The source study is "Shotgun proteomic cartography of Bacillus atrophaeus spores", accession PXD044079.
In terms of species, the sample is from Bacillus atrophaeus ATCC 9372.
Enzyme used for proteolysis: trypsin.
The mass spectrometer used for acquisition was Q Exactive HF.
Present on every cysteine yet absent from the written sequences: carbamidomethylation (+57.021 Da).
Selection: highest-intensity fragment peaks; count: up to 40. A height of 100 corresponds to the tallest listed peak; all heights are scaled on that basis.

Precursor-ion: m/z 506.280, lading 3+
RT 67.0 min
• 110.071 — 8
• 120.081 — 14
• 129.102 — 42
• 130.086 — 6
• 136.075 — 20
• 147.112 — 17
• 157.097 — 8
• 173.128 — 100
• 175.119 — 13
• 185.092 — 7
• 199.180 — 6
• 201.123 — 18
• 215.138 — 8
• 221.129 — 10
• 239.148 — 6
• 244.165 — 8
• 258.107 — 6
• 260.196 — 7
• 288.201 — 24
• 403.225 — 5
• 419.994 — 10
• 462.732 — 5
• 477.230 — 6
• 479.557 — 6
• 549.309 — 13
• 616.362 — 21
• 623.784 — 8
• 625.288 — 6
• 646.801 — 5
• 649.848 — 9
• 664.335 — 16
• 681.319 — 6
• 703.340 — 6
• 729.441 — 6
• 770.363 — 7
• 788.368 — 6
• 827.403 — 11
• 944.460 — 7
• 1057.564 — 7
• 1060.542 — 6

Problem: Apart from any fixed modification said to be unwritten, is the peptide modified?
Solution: None.

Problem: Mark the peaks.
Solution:
129.10,y1-H2O
130.09,y1-NH3
147.11,y1
173.13,a2
201.12,b2
215.14,int TI
244.17,y4++
258.11,int EQ
260.20,y2
616.36,y5
649.85,y11-H2O++
729.44,y6
770.36,b7-H2O
788.37,b7
1060.54,y9

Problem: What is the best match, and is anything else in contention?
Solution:
1. SLQKDDTIEQVLK 0.99

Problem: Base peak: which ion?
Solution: Peak m/z 173.128 -> a2: the first 2 residues (SL), charge 1+, minus CO.

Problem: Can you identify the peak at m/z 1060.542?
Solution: m/z 1060.542 corresponds to y9, i.e. the last 9 residues (DDTIEQVLK), charge 1+.

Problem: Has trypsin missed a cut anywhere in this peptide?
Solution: It contains 1, located after K4.

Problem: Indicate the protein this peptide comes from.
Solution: Spore germination receptor subunit (BATR1942_20530, A0ABM5M4D5), residues 104 to 116.